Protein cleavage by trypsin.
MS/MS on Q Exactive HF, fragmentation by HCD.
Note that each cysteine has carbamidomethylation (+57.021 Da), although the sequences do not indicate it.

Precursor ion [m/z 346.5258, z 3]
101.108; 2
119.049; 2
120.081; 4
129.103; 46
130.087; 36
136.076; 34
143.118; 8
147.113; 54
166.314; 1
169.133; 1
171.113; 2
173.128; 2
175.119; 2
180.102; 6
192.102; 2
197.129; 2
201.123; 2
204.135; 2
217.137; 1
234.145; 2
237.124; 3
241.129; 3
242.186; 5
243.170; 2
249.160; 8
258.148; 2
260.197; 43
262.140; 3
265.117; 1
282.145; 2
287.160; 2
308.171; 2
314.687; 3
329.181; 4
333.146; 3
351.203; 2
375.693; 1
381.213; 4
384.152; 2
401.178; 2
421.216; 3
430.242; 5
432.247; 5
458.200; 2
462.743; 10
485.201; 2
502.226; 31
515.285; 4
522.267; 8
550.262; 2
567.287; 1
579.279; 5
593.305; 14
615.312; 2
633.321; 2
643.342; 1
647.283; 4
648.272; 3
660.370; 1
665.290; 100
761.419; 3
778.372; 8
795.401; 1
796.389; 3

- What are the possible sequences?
  1. IYTREDIK (almost certain)

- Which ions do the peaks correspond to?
  101.108 → K immonium
129.103 → y1-H2O
130.087 → y1-NH3
136.076 → Y immonium
147.113 → y1
242.186 → y2-H2O
243.170 → y2-NH3
249.160 → a2
260.197 → y2
381.213 → y6^2+
401.178 → int. RED
462.743 → y7^2+
502.226 → int. TRED
550.262 → int. YTRE
643.342 → y5-NH3
660.370 → y5
761.419 → y6
778.372 → b6

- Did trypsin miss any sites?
  Yes: after R4 (1 in all).

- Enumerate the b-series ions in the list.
  b6.

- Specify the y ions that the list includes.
  y1, y2, y5, y6 and y7.

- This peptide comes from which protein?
  YaaT-like protein involved in sporulation or related to DNA replication (CD630_35480, Q181E9), residues 256 to 263.